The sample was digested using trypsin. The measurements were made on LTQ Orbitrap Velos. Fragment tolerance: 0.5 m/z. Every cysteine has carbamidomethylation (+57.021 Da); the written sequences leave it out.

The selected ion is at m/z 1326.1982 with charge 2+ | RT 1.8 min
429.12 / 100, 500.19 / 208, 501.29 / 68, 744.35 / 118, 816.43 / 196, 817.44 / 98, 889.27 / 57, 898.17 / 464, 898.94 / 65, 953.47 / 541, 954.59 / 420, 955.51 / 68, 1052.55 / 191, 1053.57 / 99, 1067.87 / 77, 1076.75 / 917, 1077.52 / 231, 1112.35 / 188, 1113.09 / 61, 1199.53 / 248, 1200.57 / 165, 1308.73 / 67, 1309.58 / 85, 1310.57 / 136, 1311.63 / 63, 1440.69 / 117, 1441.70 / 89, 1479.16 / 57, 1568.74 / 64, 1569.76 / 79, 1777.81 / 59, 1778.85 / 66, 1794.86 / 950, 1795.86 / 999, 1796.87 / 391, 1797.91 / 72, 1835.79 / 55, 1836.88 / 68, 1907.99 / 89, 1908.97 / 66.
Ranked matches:
1. [Gln->pyro-Glu]-QFGLAPFLPEQIQFVHSQELLAR (99%)
PTMs: cyclisation to pyroglutamate on the N-terminus | Molecular formula: C125H187N31O33 | Calculated mass: 2650.3908 Da | Cleavages seen: 10 of 22
Peak assignments: 429.12 [b4] | 500.19 [b5] | 501.29 [b5 13C] | 744.35 [b7] | 816.43 [y7] | 817.44 [y7 13C] | 898.17 [y15(2+)] | 953.47 [y8] | 954.59 [y8 13C] | 1052.55 [y9] | 1053.57 [y9 13C] | 1076.75 [y18(2+)] | 1112.35 [y19(2+)] | 1199.53 [y10] | 1200.57 [y10 13C] | 1309.58 [y11-18] | 1310.57 [y11-17] | 1311.63 [y11-17 13C] | 1440.69 [y12] | 1441.70 [y12 13C] | 1568.74 [y13] | 1777.81 [y15-17] | 1778.85 [y15-17 13C] | 1794.86 [y15] | 1795.86 [y15 13C] | 1835.79 [b16] | 1836.88 [b16 13C] | 1907.99 [y16] | 1908.97 [y16 13C]